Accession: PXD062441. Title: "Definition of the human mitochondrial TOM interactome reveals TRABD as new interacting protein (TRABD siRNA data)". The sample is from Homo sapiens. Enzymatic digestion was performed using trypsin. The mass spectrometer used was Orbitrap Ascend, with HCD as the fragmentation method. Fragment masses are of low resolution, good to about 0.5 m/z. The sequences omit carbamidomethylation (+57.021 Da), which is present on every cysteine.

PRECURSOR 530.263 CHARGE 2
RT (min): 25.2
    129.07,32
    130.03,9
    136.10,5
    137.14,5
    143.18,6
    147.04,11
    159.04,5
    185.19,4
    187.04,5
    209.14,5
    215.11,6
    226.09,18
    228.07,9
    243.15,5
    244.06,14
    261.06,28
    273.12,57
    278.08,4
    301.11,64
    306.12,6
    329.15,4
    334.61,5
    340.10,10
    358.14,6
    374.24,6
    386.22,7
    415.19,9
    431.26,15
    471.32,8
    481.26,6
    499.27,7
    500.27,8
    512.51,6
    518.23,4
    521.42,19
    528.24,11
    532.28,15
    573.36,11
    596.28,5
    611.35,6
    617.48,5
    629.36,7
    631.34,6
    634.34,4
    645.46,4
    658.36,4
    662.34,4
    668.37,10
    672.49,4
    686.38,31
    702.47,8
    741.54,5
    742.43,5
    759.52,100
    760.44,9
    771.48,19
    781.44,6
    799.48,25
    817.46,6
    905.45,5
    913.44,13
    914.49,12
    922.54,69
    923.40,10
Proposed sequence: WDETPGRAK (95%)
Explained intensity: 20%; Cleavages seen: 3 of 8; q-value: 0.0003; Taxon: Homo sapiens; Residues whose order the peaks leave open: W1-T4, P5-G6, R7-A8
Matched peaks:
- 129.07: y1-H2O
- 147.04: y1
- 374.24: y3
- 431.26: y4 or b3
- 521.42: parent-H2O^2
- 528.24: y5
- 532.28: b4
- 668.37: b6-H2O
- 686.38: b6
- 913.44: b8